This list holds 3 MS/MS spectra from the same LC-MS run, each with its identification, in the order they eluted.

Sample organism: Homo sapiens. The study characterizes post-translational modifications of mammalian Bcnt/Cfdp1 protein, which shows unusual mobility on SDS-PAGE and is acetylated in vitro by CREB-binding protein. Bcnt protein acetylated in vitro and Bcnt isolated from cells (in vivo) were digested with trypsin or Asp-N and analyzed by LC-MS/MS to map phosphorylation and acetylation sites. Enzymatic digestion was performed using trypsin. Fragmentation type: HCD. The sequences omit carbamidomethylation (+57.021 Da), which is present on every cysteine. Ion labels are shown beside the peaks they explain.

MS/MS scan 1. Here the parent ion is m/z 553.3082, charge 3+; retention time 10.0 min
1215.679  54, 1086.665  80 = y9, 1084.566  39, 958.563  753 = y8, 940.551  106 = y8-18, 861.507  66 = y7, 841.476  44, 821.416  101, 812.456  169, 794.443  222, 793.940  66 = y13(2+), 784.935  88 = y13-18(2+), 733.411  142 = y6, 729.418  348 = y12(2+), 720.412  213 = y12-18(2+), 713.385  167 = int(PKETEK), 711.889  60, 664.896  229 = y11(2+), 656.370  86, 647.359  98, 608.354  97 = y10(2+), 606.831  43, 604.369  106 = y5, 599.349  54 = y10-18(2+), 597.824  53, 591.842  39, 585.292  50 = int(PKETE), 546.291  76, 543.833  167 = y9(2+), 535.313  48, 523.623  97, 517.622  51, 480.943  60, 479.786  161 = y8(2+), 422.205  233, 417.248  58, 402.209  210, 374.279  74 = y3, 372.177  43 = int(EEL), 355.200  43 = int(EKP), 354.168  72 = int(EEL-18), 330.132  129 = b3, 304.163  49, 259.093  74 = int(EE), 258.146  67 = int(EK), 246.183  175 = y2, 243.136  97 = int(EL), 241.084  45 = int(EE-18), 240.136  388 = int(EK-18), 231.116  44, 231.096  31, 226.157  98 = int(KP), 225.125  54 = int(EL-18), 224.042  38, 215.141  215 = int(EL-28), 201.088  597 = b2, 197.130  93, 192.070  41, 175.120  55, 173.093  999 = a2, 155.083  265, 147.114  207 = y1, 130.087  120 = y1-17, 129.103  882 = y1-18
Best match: AEELEKPKETEKVK (prob. 99%)
Theoretical neutral mass: 1656.8934 Da; Stretches of unproven order: T10-E11

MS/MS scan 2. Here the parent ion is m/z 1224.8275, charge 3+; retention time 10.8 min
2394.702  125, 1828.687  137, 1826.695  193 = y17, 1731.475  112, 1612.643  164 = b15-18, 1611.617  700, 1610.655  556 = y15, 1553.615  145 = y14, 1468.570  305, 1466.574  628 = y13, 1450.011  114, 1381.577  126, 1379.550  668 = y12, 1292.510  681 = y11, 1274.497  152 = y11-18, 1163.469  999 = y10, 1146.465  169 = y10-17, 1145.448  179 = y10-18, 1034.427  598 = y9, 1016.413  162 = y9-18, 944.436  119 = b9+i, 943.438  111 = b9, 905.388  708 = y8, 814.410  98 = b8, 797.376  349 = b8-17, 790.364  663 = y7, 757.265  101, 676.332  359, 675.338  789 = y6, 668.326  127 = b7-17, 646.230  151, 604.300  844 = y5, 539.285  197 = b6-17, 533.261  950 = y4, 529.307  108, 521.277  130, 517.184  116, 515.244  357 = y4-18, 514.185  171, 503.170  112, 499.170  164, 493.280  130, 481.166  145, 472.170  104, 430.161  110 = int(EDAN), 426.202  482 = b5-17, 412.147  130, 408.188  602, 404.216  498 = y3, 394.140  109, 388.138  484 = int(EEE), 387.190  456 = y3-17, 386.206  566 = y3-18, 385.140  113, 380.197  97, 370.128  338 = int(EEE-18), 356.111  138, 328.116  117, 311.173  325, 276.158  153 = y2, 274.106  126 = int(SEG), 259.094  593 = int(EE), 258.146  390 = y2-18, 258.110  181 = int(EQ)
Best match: QGGLSLEEEEEEDANSESEGSSSEEEDDAAEQEK (prob. 99%)
Theoretical neutral mass: 3671.4362 Da; Stretches of unproven order: Q1-E8, E10-E17, S18-E19, E33-K34

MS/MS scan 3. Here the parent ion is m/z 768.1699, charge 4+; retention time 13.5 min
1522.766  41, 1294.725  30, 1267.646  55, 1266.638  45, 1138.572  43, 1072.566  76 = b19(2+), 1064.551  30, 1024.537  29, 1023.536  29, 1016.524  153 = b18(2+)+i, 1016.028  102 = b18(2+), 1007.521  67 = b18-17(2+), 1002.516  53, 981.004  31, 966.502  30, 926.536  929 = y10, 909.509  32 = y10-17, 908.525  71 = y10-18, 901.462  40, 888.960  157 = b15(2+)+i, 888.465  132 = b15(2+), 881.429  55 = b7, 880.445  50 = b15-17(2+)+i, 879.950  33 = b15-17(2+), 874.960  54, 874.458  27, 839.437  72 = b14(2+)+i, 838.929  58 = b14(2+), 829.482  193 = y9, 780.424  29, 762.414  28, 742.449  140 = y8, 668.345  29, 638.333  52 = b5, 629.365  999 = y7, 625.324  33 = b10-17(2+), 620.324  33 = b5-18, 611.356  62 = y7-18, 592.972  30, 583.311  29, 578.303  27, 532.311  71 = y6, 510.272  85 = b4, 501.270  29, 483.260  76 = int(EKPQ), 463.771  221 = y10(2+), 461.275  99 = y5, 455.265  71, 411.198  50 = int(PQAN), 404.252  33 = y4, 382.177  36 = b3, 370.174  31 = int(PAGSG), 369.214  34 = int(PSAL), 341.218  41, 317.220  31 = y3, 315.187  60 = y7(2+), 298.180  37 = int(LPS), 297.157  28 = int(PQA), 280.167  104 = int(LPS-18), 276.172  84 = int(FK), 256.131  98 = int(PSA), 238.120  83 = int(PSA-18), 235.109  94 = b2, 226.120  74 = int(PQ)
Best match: SFFKQNEKEKPQANVPSALPSLPAGSGLK (prob. 99%)
Theoretical neutral mass: 3068.6295 Da; Stretches of unproven order: S1-F2, N6-E7, K8-N14, P16-A18, G27-K29